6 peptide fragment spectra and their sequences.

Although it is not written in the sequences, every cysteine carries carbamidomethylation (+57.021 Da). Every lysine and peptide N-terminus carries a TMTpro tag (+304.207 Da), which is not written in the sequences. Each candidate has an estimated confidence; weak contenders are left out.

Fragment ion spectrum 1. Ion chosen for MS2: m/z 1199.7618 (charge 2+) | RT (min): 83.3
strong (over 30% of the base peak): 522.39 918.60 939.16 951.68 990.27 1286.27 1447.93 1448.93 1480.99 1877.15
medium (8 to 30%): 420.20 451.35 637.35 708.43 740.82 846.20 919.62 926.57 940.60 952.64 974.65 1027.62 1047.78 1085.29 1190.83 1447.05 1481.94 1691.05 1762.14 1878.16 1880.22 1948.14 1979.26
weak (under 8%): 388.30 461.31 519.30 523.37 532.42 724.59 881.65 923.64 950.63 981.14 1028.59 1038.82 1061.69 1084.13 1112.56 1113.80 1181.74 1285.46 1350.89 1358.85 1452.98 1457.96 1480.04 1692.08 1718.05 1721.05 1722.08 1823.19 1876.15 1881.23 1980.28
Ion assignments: {"y1": 451.35, "y2": 522.39, "y3": 637.35, "y4": 708.43, "y6": 918.60, "y7": 1350.89, "y8": 1447.93, "y8^2+": 724.59, "y9": 1880.22, "y9^2+": 940.60, "y10": 1979.26, "y10^2+": 990.27, "b1": 420.20, "b2": 519.30, "b3": 951.68, "b5": 1480.99, "b7": 1691.05, "b7^2+": 846.20, "b8": 1762.14, "b8^2+": 881.65, "b9": 1877.15, "b9^2+": 939.16, "b10": 1948.14, "b10^2+": 974.65, "y10-H2O^2+": 981.14, "a3": 923.64, "a5": 1452.98, "precursor-H2O^2+": 1190.83, "y2 isotope": 523.37, "y6 isotope": 919.62, "b3 isotope": 952.64, "y8 isotope": 1448.93, "b5 isotope": 1481.94, "b7 isotope": 1692.08, "b9 isotope": 1878.16, "y9 isotope": 1881.23, "y10 isotope": 1980.28}
Putative peptide: DVKPKPIADAK (confidence 99%)

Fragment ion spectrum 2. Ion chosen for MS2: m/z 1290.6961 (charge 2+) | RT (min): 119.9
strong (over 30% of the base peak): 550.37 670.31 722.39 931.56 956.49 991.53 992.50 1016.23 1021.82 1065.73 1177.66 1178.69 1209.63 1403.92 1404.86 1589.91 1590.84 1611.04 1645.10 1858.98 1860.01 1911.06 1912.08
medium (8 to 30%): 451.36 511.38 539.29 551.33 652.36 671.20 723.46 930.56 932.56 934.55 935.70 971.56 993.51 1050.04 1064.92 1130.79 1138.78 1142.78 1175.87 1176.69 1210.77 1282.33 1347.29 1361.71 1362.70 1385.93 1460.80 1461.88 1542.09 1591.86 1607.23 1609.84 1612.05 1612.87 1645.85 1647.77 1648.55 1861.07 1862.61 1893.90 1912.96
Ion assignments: {"y1": 451.36, "y2": 550.37, "y4": 722.39, "y6": 934.55, "y7": 991.53, "y9": 1177.66, "y10": 1609.84, "y13": 1911.06, "y13^2+": 956.49, "y14^2+": 1021.82, "b2": 539.29, "b3": 670.31, "b6": 971.56, "b7": 1403.92, "b8": 1460.80, "b9": 1589.91, "b12": 1858.98, "b14^2+": 1016.23, "b3-H2O": 652.36, "b7-H2O": 1385.93, "a2": 511.38, "y2 isotope": 551.33, "b3 isotope": 671.20, "y4 isotope": 723.46, "y6 isotope": 935.70, "y7 isotope": 992.50, "y9 isotope": 1178.69, "b7 isotope": 1404.86, "b8 isotope": 1461.88, "b9 isotope": 1590.84, "y13 isotope": 1912.08}
Putative peptide: FSMPGFKGEGPDGDVK (confidence 99%)

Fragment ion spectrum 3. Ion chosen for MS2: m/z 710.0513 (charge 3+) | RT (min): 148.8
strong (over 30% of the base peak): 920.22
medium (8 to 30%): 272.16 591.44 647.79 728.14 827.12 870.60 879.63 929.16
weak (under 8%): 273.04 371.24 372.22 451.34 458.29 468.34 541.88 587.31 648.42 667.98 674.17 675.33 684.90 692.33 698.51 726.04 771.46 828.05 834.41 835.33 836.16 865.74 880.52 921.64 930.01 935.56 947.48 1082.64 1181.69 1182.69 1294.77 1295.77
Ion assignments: {"y2": 272.16, "y3": 371.24, "y4": 458.29, "y5": 587.31, "y7": 834.41, "y8": 947.48, "b6": 935.56, "b7": 1082.64, "b7^2+": 541.88, "b8": 1181.69, "b8^2+": 591.44, "b9": 1294.77, "b9^2+": 647.79, "b10^2+": 728.14, "b11^2+": 771.46, "b12^2+": 836.16, "b13^2+": 879.63, "b14^2+": 929.16, "b12-H2O^2+": 827.12, "b13-H2O^2+": 870.60, "b14-H2O^2+": 920.22, "y3 isotope": 372.22, "y7 isotope": 835.33, "b8 isotope": 1182.69, "b9 isotope": 1295.77}
Putative peptide: VAAEFLFVLCSESVPR (confidence 99%)

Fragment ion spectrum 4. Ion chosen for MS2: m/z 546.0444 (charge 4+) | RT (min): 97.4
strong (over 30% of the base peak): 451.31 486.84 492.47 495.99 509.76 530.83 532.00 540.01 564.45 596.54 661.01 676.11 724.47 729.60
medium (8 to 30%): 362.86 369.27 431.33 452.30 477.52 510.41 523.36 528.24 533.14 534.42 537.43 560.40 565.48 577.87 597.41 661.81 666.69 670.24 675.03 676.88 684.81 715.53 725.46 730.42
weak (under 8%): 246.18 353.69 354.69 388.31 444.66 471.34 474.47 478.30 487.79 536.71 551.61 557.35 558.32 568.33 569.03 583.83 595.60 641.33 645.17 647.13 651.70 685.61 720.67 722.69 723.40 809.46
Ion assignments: {"y1": 451.31, "y2": 564.45, "y3": 724.47, "y3^2+": 362.86, "y4^2+": 431.33, "y5^2+": 495.99, "y6^2+": 560.40, "y8^2+": 666.69, "b3^2+": 369.27, "b7^2+": 596.54, "b8^2+": 661.01, "b9^2+": 729.60, "b9^3+": 486.84, "b10^2+": 809.46, "b10^3+": 540.01, "b11^3+": 577.87, "y1 isotope": 452.30, "y2 isotope": 565.48, "y3 isotope": 725.46}
Putative peptide: RFEIPDEEHCLK (confidence 99%)

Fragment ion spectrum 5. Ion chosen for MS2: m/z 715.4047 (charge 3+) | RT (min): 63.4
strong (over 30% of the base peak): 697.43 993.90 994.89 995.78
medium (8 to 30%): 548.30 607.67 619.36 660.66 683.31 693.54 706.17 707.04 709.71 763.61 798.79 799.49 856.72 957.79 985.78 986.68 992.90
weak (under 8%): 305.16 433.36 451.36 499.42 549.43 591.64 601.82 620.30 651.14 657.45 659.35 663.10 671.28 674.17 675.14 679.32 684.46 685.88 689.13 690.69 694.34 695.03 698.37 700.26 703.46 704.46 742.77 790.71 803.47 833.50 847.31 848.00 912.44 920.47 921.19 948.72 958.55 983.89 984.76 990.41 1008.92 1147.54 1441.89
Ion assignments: {"y1": 451.36, "y3^2+": 499.42, "y5^2+": 607.67, "y8^2+": 763.61, "y9^2+": 798.79, "y10^2+": 856.72, "b2": 548.30, "b3": 619.36, "b5": 803.47, "b8": 1147.54, "y7-H2O^2+": 706.17, "precursor-H2O^3+": 709.71, "b2 isotope": 549.43}
Putative peptide: QDAPSQSENKK (confidence 99%)

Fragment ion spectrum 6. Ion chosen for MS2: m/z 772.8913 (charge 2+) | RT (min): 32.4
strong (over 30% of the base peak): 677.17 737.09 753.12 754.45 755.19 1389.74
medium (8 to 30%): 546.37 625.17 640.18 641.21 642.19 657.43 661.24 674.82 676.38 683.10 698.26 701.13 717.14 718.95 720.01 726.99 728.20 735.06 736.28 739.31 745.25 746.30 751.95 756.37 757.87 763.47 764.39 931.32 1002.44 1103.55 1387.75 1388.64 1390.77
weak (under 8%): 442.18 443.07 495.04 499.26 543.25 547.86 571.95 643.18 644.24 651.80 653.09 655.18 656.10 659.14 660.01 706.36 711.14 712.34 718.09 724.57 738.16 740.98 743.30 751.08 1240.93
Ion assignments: {"y5": 543.25, "y12": 1103.55, "b1": 442.18, "b2": 499.26, "b8": 1002.44, "b4-H2O": 625.17}
Putative peptide: HGSGSGQSPSPSR (confidence 90%)

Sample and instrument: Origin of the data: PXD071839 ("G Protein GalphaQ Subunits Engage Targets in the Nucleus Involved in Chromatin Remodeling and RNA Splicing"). The biological source of the sample is Homo sapiens. The sample: strain: HEK293A; material: cells; extract: streptavidin pulldown of biotinylated proteins; multiplexed conditions: Galphaq(Q209L)-TurboID, Galphaq(wild type)-TurboID, TurboID-CaaX control. Cleavage enzyme: trypsin. The measurements used Orbitrap Fusion as the mass spectrometer and CID for fragmentation. Low-resolution MS/MS; allow 0.5 m/z on fragment masses.